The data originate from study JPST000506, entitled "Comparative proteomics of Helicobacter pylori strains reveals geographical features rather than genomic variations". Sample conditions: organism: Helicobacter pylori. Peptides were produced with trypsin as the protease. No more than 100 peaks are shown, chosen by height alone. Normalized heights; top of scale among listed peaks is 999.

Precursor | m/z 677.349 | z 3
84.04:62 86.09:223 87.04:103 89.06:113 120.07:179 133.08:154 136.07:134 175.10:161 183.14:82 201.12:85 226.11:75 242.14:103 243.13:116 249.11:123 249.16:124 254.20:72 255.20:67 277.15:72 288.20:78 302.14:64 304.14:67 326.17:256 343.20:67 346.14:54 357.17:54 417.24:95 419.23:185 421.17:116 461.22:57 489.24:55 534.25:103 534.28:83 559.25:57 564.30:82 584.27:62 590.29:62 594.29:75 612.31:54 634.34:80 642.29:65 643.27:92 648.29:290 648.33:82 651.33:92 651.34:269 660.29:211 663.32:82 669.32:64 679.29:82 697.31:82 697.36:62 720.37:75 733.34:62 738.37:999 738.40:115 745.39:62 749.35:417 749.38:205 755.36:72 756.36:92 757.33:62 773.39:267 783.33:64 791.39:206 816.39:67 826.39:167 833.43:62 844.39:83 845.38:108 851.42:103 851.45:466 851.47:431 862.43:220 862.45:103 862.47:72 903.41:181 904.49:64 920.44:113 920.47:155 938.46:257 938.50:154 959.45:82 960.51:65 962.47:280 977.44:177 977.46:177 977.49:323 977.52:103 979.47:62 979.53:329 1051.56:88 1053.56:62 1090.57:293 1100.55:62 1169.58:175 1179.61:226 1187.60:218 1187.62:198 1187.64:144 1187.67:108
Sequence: [Carbamidomethyl]-EFEKSLFLQLSSFLER, 0.20; alternatively EFEK[Carbamidomethyl]SLFLQLSSFLER, 0.10; alternatively EFE[Carbamidomethyl]KSLFLQLSSFLER, 0.05
These differ only in where the modification sits.
Neutral mass: 2029.025 Da
Ion assignments, taking the likeliest candidate: y3 (417.24) | b7-NH3^2 (461.22) | y5 (651.34) | b5-H2O (660.29) | y6-H2O (720.37) | y6 (738.37) | b6-H2O (773.39) | b6 (791.39) | y7 (851.47) | b7-H2O (920.44) | b7 (938.46) | y8 (979.53) | b8 (1051.56) | b9 (1179.61)